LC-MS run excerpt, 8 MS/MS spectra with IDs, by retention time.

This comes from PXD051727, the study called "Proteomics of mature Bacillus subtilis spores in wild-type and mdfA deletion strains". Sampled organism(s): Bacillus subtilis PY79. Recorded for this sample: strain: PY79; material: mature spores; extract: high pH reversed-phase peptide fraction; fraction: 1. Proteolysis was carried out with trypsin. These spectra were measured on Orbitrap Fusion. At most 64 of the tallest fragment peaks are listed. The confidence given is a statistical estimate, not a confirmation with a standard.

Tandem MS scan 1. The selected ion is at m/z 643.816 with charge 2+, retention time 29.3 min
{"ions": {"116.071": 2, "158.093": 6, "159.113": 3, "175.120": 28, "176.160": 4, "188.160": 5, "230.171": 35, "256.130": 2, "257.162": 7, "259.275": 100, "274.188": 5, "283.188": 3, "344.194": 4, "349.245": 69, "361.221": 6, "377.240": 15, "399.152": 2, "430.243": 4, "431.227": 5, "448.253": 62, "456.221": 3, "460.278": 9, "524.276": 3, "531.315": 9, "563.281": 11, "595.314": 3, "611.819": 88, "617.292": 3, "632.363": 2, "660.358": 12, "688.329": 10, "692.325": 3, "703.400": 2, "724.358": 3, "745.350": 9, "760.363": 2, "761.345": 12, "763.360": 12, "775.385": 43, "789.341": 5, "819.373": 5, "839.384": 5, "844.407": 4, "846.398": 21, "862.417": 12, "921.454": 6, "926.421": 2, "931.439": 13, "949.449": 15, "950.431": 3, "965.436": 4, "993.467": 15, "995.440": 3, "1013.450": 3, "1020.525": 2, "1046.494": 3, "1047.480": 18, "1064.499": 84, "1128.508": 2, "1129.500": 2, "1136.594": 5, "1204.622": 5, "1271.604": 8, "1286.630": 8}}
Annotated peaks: y1 +R at 175.120; y2 +V at 274.188; y3 +S at 361.221; y4 +S at 448.253; y5 +D at 563.281; y6 +E at 692.325; y7 +A at 763.360; b1 +(tmt)-F at 377.240; b2 +M(ox) at 524.276; b3 +A at 595.314; b4 +E at 724.358; b5 +D at 839.384; b6 +S at 926.421; b7 +S at 1013.450; y1-NH3 at 158.093; y2-NH3 at 257.162; y3-NH3 at 344.194; y4-H2O at 430.243; y4-NH3 at 431.227; y7-H2O at 745.350; y8-CH4SO at 846.398; b2-CH4SO at 460.278; b3-CH4SO at 531.315; b4-CH4SO at 660.358; b5-CH4SO at 775.385; b6-CH4SO at 862.417; b7-CH4SO at 949.449; b7-H2O at 995.440; a1 at 349.245; precursor-CH4SO(2+) at 611.819; precursor at 1286.630; tag ion at 230.171
Peptide call: (tmt)-FM(ox)AEDSSVR [0.99]
Matched intensity: 60%
Bond coverage: 8 of 8

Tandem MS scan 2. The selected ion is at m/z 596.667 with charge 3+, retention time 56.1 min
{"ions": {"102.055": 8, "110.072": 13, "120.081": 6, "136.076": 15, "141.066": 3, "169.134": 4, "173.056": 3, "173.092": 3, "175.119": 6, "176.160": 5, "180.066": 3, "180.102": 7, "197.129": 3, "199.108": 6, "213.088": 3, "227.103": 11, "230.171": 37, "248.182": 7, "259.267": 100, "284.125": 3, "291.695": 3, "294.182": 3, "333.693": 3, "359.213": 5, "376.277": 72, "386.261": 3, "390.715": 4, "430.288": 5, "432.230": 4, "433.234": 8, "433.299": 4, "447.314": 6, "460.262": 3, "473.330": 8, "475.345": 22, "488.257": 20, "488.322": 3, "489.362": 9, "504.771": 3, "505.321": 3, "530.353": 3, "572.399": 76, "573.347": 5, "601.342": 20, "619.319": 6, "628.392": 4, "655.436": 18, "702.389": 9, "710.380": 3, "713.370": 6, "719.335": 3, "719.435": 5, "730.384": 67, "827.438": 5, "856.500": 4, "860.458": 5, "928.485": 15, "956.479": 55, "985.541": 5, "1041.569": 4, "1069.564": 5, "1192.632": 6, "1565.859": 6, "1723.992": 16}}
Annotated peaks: y1 +K(tmt) at 376.277; y2 +V at 475.345; y3 +P at 572.399; y4 +M(ox) at 719.435; b1 +(tmt)-E at 359.213; b2 +E at 488.257; b3 +I at 601.342; b4 +E at 730.384; b5 +P at 827.438; b6 +E at 956.479; b7 +I at 1069.564; y4-CH4SO at 655.436; a2 at 460.262; a3 at 573.347; a4 at 702.389; a6 at 928.485; a7 at 1041.569; internal-PV-CO at 169.134; internal-PV at 197.129; internal-EP-CO at 199.108; internal-EP at 227.103; imm E at 102.055; tag ion at 230.171
Peptide call: (tmt)-EEIEPEIM(ox)PVK(tmt) [0.99]
Matched intensity: 60%
Bond coverage: 10 of 10

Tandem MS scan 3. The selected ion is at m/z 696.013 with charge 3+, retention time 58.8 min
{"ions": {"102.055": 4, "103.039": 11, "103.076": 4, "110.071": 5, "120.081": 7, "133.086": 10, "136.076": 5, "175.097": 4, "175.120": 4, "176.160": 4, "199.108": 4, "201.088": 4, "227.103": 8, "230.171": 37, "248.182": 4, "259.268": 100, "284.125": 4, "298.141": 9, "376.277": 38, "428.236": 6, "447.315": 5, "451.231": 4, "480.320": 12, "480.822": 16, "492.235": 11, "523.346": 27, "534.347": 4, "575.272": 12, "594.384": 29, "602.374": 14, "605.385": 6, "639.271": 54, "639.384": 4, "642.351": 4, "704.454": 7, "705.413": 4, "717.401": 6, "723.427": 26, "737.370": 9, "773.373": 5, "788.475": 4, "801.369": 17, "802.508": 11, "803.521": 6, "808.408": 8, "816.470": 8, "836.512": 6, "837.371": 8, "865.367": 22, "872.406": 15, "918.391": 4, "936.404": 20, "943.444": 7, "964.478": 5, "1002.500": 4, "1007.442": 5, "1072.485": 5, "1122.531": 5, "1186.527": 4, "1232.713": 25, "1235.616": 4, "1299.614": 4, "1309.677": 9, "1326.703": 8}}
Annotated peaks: y1 +K(tmt) at 376.277; y2 +F at 523.346; y3 +A at 594.384; y4 +E at 723.427; y5 +L at 836.512; b2 +(tmt)-M(ox)D at 492.235; b3 +M(ox) at 639.271; b5 +PE at 865.367; b6 +A at 936.404; b7 +A at 1007.442; y4-H2O at 705.413; b2-CH4SO at 428.236; b3-CH4SO at 575.272; b5-CH4SO at 801.369; b6-CH4SO at 872.406; b6-H2O at 918.391; b7-CH4SO at 943.444; b8-CH4SO at 1072.485; b9-CH4SO at 1186.527; b10-CH4SO at 1299.614; a5 at 837.371; internal-PEA at 298.141; imm E at 102.055; imm F at 120.081; tag ion at 230.171
Peptide call: (tmt)-M(ox)DM(ox)PEAAENLEAFK(tmt) [0.99]
Matched intensity: 51%
Bond coverage: 10 of 13

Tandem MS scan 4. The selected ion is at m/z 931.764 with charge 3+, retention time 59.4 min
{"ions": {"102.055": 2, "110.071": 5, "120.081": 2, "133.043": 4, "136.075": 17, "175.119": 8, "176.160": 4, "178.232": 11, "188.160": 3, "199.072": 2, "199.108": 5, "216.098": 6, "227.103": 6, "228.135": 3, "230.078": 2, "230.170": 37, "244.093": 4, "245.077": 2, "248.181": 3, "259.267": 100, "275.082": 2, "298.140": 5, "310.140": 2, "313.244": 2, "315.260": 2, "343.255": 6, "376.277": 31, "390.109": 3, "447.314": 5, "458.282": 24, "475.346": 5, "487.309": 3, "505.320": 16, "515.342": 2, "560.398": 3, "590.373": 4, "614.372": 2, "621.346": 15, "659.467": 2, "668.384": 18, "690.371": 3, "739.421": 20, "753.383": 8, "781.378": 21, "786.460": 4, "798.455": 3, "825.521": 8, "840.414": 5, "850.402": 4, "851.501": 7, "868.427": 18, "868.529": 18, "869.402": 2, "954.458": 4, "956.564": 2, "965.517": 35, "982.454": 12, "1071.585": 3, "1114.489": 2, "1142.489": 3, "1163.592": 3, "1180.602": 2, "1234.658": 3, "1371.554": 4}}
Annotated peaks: y1 +K(tmt) at 376.277; y2 +E at 505.320; y3 +Y at 668.384; y4 +A at 739.421; y6 +PE at 965.517; y8 +NT at 1180.602; b1 +(tmt)-L at 343.255; b2 +D at 458.282; b3 +Y at 621.346; b4 +C(cam) at 781.378; b6 +SN at 982.454; b7 +C(cam) at 1142.489; b9 +ND at 1371.554; y2-H2O at 487.309; y8-NH3 at 1163.592; b5-H2O at 850.402; a1 at 315.260; a4 at 753.383; a6 at 954.458; a7 at 1114.489; internal-TP at 199.108; internal-NT at 216.098; internal-PE at 227.103; internal-LN at 228.135; internal-ND at 230.078; internal-DE at 245.077; internal-NC(cam) at 275.082; internal-PEA at 298.140; internal-C(cam)ND at 390.109; imm E at 102.055; imm C(cam) at 133.043; imm Y at 136.075; tag ion at 230.170
Peptide call: (tmt)-LDYC(cam)SNC(cam)NDELNTPEAYEK(tmt) [0.99]
Matched intensity: 57%
Bond coverage: 13 of 18

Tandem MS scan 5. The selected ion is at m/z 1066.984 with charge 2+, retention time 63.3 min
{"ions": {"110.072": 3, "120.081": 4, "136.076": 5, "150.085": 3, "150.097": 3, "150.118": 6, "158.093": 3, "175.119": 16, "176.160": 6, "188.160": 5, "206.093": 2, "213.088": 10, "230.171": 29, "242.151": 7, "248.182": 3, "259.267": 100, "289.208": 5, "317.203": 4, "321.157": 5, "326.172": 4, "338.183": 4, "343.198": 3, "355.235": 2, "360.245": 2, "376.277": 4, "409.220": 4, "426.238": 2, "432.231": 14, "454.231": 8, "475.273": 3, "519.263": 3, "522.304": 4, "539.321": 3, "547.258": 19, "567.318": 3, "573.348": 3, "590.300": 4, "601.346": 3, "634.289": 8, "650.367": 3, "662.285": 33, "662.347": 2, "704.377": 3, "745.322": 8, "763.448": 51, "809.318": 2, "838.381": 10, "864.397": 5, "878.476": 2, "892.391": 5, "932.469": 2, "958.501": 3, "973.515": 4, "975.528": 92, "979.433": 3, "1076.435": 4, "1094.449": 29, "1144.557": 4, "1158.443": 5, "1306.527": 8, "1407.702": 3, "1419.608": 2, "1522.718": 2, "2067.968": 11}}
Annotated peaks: y1 +R at 175.119; y2 +Y at 338.183; y3 +A at 409.220; y4 +L at 522.304; y5 +Q at 650.367; y6 +L at 763.448; y7 +D at 878.476; y8 +P at 975.528; b1 +(tmt)-S at 317.203; b2 +D at 432.231; b3 +D at 547.258; b4 +D at 662.285; b5 +M(ox) at 809.318; b8 +FSD at 1158.443; y1-NH3 at 158.093; y2-NH3 at 321.157; y8-NH3 at 958.501; y12-CH4SO at 1407.702; y13-CH4SO at 1522.718; b5-CH4SO at 745.322; b6-CH4SO at 892.391; b8-CH4SO at 1094.449; b10-CH4SO at 1306.527; b11-CH4SO at 1419.608; a1 at 289.208; a3 at 519.263; a4 at 634.289; internal-DP at 213.088; internal-LQ at 242.151; internal-PDL at 326.172; internal-LQL at 355.235; internal-PDLQ at 454.231; internal-PDLQL at 567.318; imm F at 120.081; imm Y at 136.076; tag ion at 230.171
Peptide call: (tmt)-SDDDM(ox)FSDPDLQLAYR [0.99]
Matched intensity: 67%
Bond coverage: 13 of 15

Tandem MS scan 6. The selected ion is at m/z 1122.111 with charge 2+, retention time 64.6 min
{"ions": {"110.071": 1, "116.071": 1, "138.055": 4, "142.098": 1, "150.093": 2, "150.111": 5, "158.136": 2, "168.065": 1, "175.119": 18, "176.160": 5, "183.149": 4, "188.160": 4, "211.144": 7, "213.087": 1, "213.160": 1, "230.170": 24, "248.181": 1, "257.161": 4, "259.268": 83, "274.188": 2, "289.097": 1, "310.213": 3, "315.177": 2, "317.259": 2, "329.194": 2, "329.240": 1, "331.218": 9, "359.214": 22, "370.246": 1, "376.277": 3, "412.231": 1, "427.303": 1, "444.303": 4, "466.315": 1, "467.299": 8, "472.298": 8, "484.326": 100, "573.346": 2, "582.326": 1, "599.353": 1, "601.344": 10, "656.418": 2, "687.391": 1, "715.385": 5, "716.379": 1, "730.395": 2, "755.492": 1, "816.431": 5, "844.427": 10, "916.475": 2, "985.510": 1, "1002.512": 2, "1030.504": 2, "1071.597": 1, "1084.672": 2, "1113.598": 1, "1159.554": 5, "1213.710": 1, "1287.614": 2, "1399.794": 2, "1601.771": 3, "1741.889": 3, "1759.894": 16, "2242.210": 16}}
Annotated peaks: y1 +R at 175.119; y2 +V at 274.188; y4 +PL at 484.326; y5 +D at 599.353; y7 +QK(tmt) at 1084.672; y8 +E at 1213.710; y9 +W at 1399.794; b1 +(tmt)-E at 359.214; b2 +I at 472.298; b3 +E at 601.344; b4 +N at 715.385; b5 +E at 844.427; b6 +W at 1030.504; b7 +E at 1159.554; b8 +Q at 1287.614; b10 +K(tmt)D at 1759.894; y2-NH3 at 257.161; y3-NH3 at 370.246; y4-H2O at 466.315; y4-NH3 at 467.299; y5-NH3 at 582.326; b10-H2O at 1741.889; a1 at 331.218; a2 at 444.303; a3 at 573.346; a4 at 687.391; a5 at 816.431; a6 at 1002.512; precursor-NH3(2+) at 1113.598; internal-PL-CO at 183.149; internal-PL at 211.144; internal-DP at 213.087; internal-LV at 213.160; internal-PLV at 310.213; internal-EQK(tmt)D at 730.395; tag ion at 230.170
Peptide call: (tmt)-EIENEWEQK(tmt)DPLVR [0.99]
Matched intensity: 65%
Bond coverage: 12 of 13

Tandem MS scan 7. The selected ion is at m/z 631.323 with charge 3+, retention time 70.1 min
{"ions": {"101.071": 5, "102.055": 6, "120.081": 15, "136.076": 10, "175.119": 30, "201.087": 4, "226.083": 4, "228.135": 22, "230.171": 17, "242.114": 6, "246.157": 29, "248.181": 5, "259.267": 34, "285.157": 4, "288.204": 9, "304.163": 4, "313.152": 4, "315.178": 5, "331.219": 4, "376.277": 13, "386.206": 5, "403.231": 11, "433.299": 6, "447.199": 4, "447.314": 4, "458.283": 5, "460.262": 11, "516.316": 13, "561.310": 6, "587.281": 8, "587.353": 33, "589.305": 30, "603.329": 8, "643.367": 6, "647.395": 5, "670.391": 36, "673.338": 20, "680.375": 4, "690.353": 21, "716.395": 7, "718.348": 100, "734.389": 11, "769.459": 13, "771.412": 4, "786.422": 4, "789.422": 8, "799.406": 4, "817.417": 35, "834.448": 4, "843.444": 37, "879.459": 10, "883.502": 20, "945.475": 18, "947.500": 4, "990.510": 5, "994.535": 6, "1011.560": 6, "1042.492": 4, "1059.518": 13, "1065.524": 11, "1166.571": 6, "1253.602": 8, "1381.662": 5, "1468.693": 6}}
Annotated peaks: y1 +R at 175.119; y3 +LD at 403.231; y4 +I at 516.316; y5 +A at 587.353; y6 +M(ox) at 734.389; y8 +NV at 947.500; b1 +(tmt)-T at 331.219; b2 +E at 460.262; b3 +E at 589.305; b4 +E at 718.348; b5 +V at 817.417; b6 +Q at 945.475; b7 +N at 1059.518; y3-NH3 at 386.206; y6-CH4SO at 670.391; y7-CH4SO at 769.459; y8-CH4SO at 883.502; y9-CH4SO at 1011.560; b5-H2O at 799.406; b7-NH3 at 1042.492; a3 at 561.310; a4 at 690.353; a5 at 789.422; internal-VQ at 228.135; imm Q at 101.071; imm E at 102.055; tag ion at 230.171
Peptide call: (tmt)-TEEEVQNVM(ox)AILDR [0.99]
Matched intensity: 60%
Bond coverage: 12 of 13

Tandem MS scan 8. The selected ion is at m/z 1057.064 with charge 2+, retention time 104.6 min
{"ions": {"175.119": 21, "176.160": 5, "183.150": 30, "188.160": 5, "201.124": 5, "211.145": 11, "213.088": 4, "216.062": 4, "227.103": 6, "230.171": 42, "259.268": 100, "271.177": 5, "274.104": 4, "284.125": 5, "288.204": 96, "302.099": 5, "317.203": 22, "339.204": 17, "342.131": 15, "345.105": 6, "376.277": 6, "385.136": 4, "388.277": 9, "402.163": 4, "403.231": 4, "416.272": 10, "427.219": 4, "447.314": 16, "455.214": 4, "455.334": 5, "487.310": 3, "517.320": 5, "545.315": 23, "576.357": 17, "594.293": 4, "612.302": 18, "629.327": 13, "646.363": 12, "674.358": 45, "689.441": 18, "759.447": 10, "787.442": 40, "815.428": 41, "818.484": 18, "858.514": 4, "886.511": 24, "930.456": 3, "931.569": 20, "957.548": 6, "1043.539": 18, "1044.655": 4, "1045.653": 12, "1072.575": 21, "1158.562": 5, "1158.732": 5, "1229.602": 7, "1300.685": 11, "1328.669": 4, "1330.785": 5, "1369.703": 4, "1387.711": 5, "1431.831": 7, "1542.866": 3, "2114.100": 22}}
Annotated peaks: y1 +R at 175.119; y2 +I at 288.204; b1 +(tmt)-S at 317.203; b2 +V at 416.272; b3 +E at 545.315; b4 +E at 674.358; b5 +L at 787.442; b6 +V at 886.511; b7 +A at 957.548; b8 +D at 1072.575; y2-NH3 at 271.177; b11-NH3 at 1369.703; a2 at 388.277; a3 at 517.320; a4 at 646.363; a5 at 759.447; a6 at 858.514; tag ion at 230.171
Peptide call: (tmt)-SVEELVADLNSVPENIR [0.90]
Matched intensity: 43%
Bond coverage: 10 of 16